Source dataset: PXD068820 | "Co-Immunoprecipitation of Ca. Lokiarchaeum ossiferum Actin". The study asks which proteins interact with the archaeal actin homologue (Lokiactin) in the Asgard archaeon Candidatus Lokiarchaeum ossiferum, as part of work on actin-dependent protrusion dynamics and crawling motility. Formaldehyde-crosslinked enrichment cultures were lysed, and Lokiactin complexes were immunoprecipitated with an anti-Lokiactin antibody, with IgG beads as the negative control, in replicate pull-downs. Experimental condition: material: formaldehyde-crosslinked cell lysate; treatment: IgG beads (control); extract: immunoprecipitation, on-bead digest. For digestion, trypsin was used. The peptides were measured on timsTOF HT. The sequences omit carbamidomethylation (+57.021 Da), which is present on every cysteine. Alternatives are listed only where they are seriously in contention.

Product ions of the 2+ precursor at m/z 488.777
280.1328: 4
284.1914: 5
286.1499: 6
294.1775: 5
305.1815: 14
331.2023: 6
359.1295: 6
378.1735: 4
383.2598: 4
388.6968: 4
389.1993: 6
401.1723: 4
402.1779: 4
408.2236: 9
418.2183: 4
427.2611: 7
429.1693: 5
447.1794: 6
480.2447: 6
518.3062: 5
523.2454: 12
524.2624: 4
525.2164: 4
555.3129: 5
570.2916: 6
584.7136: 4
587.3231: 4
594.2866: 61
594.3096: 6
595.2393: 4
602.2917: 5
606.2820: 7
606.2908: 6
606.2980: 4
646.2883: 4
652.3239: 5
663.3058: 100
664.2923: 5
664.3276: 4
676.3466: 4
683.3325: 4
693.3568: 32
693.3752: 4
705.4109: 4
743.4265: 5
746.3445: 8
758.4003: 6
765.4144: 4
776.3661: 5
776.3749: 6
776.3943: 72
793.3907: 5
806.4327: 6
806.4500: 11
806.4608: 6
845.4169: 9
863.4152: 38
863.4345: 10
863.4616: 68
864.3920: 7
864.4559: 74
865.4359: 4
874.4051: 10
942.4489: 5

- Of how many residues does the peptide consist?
  It contains 10 residues.

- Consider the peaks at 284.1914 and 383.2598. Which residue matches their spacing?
  Gap 99.0684: valine (V), residue mass 99.0684.

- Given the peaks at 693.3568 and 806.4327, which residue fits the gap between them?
  The step is 113.0759; leucine or isoleucine (L/I) has residue mass 113.0841 and matches it.

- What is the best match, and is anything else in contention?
  IGLVADGGFK (99%)

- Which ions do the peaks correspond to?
  284.19  b3
294.18  y2
383.26  b4
408.22  y4
523.25  y5
594.29  y6
693.36  y7
806.43  y8
863.46  y9

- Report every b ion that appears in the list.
  b3 and b4.

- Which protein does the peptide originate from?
  Inosine-5'-monophosphate dehydrogenase (NEF87_001438, A0ABY6HPA0), residues 368 to 377.

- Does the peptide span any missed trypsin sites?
  Missed sites: 0.

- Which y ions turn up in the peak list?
  y2, y4, y5, y6, y7, y8 and y9.